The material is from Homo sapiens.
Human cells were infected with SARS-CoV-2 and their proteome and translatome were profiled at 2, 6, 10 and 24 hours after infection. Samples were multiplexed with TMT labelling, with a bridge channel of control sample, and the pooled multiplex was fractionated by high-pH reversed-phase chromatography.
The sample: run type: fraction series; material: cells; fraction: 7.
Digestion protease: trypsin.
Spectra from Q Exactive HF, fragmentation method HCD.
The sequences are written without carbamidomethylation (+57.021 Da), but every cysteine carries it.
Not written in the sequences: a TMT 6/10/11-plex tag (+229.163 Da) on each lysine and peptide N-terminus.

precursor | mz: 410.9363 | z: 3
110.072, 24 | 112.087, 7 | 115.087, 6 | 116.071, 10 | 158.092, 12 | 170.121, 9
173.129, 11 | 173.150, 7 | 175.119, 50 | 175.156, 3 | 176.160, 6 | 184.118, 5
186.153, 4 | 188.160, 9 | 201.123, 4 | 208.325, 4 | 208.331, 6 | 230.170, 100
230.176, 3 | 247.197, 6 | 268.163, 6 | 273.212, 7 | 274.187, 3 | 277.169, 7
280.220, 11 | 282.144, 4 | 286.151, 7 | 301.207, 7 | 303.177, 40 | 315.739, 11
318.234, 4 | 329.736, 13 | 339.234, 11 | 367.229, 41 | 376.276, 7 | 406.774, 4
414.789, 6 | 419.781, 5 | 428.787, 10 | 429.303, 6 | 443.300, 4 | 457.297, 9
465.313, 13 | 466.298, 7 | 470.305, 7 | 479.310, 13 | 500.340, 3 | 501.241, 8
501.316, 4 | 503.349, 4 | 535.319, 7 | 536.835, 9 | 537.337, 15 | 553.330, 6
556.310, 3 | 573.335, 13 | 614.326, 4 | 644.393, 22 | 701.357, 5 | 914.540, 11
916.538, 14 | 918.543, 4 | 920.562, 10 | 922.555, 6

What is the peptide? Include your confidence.
AKPTTVR
P(correct): 98%

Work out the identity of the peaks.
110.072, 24 unassigned | 112.087, 7 imm R-NH3 | 115.087, 6 unassigned | 116.071, 10 unassigned | 158.092, 12 y_1-NH3 | 170.121, 9 unassigned
173.129, 11 unassigned | 173.150, 7 unassigned | 175.119, 50 y_1 | 175.156, 3 unassigned | 176.160, 6 unassigned | 184.118, 5 unassigned
186.153, 4 unassigned | 188.160, 9 unassigned | 201.123, 4 unassigned | 208.325, 4 unassigned | 208.331, 6 unassigned | 230.170, 100 whole tag
230.176, 3 unassigned | 247.197, 6 unassigned | 268.163, 6 unassigned | 273.212, 7 a_1 | 274.187, 3 y_2 | 277.169, 7 unassigned
280.220, 11 unassigned | 282.144, 4 unassigned | 286.151, 7 unassigned | 301.207, 7 b_1 | 303.177, 40 unassigned | 315.739, 11 unassigned
318.234, 4 unassigned | 329.736, 13 b_2++ | 339.234, 11 unassigned | 367.229, 41 unassigned | 376.276, 7 unassigned | 406.774, 4 unassigned
414.789, 6 unassigned | 419.781, 5 b_4-H2O++ | 428.787, 10 b_4++ | 429.303, 6 unassigned | 443.300, 4 unassigned | 457.297, 9 unassigned
465.313, 13 unassigned | 466.298, 7 unassigned | 470.305, 7 b_5-H2O++ | 479.310, 13 b_5++ | 500.340, 3 unassigned | 501.241, 8 unassigned
501.316, 4 unassigned | 503.349, 4 unassigned | 535.319, 7 unassigned | 536.835, 9 unassigned | 537.337, 15 unassigned | 553.330, 6 unassigned
556.310, 3 y_5-NH3 | 573.335, 13 y_5 | 614.326, 4 unassigned | 644.393, 22 unassigned | 701.357, 5 unassigned | 914.540, 11 unassigned
916.538, 14 unassigned | 918.543, 4 unassigned | 920.562, 10 unassigned | 922.555, 6 unassigned

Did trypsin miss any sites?
Missed sites: 0.

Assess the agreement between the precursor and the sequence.
A theoretical m/z of 410.9360 puts the error at +0.7 ppm.